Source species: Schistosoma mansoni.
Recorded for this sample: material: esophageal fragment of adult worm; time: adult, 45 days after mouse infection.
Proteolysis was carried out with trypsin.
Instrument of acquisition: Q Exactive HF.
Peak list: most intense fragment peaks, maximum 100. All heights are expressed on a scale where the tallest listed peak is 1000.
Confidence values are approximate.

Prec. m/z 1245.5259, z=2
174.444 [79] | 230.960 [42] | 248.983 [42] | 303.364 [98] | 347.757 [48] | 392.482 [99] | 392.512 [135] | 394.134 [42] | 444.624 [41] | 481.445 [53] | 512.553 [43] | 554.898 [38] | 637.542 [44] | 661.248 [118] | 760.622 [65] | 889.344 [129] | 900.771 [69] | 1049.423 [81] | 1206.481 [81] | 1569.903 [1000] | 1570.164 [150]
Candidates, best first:
1. [-17.0265]-QYEQEIQM[+15.9949]AAEAPLPDEGDEDL (possible, 60%)
Precursor neutral mass: 2489.037 Da
What each peak is: 661.248 b5+ | 889.344 y8+ | 1049.423 b8+